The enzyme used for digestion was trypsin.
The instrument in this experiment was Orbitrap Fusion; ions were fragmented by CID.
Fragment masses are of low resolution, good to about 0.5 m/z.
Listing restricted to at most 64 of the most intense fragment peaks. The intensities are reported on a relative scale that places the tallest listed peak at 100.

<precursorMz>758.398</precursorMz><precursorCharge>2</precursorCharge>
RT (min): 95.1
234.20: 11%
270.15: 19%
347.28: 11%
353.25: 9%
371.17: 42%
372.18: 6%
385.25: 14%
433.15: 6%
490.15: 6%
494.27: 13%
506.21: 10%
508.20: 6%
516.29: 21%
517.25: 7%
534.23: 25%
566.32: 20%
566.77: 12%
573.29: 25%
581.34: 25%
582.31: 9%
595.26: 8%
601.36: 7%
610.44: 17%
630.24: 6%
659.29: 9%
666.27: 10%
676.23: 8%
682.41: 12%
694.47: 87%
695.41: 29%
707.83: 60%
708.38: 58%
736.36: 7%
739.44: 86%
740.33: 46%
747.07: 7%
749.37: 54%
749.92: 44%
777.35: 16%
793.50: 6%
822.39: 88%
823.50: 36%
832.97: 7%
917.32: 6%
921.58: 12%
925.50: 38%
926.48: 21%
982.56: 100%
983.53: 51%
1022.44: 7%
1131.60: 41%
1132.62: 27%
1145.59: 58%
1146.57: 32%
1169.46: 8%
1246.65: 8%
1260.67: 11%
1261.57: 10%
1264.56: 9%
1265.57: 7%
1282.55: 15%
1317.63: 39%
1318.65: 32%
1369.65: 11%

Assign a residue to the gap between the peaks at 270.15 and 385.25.
The observed gap, 115.10, agrees with the residue mass of aspartate (D), 115.03.

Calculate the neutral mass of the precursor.
1514.781 Da, which is the difference m/z − 1.00728 multiplied by 2.

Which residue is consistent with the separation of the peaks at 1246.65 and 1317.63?
The gap comes to 70.98. The residue that fits is alanine (A), residue mass 71.04.

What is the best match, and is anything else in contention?
VVADPLVQPFSMGR [0.99]

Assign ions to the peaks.
270.15 b3, 385.25 b4, 433.15 y4-NH3, 566.32 y10²⁺, 595.26 b6, 659.29 y12²⁺, 676.23 y6-H2O, 694.47 b7 or y6, 749.37 precursor-H2O²⁺, 822.39 y7, 823.50 y7 isotope, 921.58 y8, 1131.60 y10, 1132.62 y10 isotope, 1246.65 y11, 1317.63 y12, 1318.65 y12 isotope

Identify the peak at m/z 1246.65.
m/z 1246.65 is due to y11, that is, the last 11 residues (DPLVQPFSMGR), charge 1+.

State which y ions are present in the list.
y7, y8, y10, y11 and y12.

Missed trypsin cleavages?
No, none.

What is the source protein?
Phospholipid/glycerol acyltransferase domain-containing protein (AB1Y20_001683, A0AB34KBW4), residues 242 to 255.